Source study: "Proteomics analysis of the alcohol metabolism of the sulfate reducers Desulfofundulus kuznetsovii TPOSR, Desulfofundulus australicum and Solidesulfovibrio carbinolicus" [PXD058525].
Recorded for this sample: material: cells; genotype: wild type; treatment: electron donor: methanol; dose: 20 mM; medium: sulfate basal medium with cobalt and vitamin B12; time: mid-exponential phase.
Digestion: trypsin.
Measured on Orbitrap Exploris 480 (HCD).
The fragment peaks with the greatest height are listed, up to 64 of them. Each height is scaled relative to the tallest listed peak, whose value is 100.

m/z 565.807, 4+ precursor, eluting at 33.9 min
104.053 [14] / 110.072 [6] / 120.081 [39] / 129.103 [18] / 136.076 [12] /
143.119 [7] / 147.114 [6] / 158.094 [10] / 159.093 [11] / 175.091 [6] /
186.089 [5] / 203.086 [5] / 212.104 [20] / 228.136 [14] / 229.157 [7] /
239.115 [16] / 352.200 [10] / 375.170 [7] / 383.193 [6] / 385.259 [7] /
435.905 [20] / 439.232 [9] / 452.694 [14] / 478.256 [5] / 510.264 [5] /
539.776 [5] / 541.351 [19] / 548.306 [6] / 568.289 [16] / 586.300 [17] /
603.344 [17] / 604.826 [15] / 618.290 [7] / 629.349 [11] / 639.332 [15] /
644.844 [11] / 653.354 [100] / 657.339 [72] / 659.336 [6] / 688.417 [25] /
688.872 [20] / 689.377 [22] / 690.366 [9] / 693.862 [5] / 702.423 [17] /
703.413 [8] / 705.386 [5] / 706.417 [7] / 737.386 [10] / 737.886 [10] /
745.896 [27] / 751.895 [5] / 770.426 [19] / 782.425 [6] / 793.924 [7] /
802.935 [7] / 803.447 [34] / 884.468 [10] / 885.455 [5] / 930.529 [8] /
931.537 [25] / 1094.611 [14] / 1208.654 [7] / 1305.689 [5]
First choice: THLSFALNAPNYKDFGVRPL (very strong)
Modifications: none
Matched intensity: 76%
Bond coverage: 16 of 19
Source protein: Uncharacterized protein (C3Y92_01315, A0A4P6HLI5)
Observed mass: 2259.199 Da
Residues whose order the peaks leave open: T1-H2, G16-V17, P19-L20
Assigned peaks:
  229.16 y2+
  385.26 y3+
  541.35 y5+
  688.42 y6+
  803.45 y7+
  931.54 y8+
  1094.61 y9+
  1208.65 y10+
  604.83 y10++
  1305.69 y11+
  653.35 y11++
  435.91 y11+++
  688.87 y12++
  745.90 y13++
  239.12 b2+
  352.20 b3+
  439.23 b4+
  586.30 b5+
  657.34 b6+
  770.43 b7+
  884.47 b8+
  478.26 b9++
  644.84 y11-NH3++
  737.39 y13-NH3++
  793.92 y14-NH3++
  568.29 b5-H2O+
  639.33 b6-H2O+
  158.09 internal-NA-CO
  186.09 internal-NA
  212.10 internal-PN
  228.14 internal-LN
  375.17 internal-PNY
  618.29 internal-PNYKD
  110.07 imm. H
  120.08 imm. F
  136.08 imm. Y
  689.38 y12++ isotope
  737.89 y13-NH3++ isotope